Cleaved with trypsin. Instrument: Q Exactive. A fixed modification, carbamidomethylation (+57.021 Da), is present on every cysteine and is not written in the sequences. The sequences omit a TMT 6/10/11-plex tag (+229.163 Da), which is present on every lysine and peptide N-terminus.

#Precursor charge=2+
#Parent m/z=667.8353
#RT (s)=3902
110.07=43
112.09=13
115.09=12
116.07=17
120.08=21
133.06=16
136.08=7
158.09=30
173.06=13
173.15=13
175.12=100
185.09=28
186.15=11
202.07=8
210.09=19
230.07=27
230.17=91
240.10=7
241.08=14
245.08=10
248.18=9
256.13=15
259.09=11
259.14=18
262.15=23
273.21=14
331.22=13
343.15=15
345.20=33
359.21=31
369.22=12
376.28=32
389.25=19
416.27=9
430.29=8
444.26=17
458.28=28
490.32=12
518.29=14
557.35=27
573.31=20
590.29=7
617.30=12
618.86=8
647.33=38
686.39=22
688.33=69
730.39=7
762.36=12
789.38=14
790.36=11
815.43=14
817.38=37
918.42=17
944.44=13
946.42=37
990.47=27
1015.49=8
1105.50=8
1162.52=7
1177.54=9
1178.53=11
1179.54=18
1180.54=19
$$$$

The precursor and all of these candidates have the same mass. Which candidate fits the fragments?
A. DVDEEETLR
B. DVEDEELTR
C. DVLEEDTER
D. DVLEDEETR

The answer is B. The b and y ions that match come to 10 for A, 12 for B, 7 for C and 6 for D.

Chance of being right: 0.99
Peak identities: 175.12: y1 | 230.17: intact tag | 688.33: b4 | 647.33: y5 | 946.42: b6 | 817.38: b5 | 345.20: b1 | 158.09: y1-NH3 | 990.47: y8 | 573.31: b3 | 389.25: y3 | 259.14: y2-NH3 | 444.26: b2 | 918.42: a6 | 518.29: y4 | 789.38: a5 | 112.09: imm. R-NH3 | 762.36: y6 | 416.27: a2